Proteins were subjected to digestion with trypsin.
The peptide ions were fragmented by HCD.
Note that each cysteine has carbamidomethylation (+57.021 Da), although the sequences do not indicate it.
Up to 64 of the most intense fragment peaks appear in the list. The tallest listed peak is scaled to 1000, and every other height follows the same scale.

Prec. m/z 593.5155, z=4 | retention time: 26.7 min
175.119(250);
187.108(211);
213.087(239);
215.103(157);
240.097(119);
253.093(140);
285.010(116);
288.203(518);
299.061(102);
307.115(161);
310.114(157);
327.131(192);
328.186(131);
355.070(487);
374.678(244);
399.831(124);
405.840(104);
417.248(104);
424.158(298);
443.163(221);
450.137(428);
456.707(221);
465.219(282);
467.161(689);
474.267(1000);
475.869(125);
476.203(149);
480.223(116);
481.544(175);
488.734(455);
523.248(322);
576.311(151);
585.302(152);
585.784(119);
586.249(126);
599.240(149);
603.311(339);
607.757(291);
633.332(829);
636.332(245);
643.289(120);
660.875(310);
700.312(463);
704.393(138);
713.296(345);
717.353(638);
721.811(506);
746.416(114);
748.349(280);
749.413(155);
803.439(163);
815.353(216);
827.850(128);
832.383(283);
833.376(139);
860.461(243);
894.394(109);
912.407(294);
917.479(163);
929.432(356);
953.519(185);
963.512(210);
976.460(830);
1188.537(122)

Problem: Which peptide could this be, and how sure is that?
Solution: [Carbamyl]-NGHDPGRGHQDLDPDNEGELR [confident]

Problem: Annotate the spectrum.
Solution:
- 175.119: y1
- 288.203: y2
- 417.248: y3
- 474.267: y4
- 603.311: y5
- 717.353: y6
- 832.383: y7
- 929.432: y8
- 465.219: y8^2
- 467.161: b4
- 607.757: b11^2
- 721.811: b13^2
- 481.544: b13^3
- 827.850: b15^2
- 585.302: y5-H2O
- 815.353: y7-NH3
- 912.407: y8-NH3
- 456.707: y8-NH3^2
- 450.137: b4-NH3
- 599.240: b11-NH3^2
- 713.296: b13-NH3^2
- 213.087: int DP
- 253.093: int HD
- 310.114: int GHD
- 327.131: int PDN

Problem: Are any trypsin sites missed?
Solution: 1 skipped, after R7.

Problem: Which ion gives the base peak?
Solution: The ion y4 accounts for m/z 474.267: the last 4 residues (GELR), charge 1+.

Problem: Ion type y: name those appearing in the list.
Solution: y1, y2, y3, y4, y5, y6, y7 and y8.

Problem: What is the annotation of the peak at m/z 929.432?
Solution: Assignment for m/z 929.432: y8, i.e. the last 8 residues (PDNEGELR), charge 1+.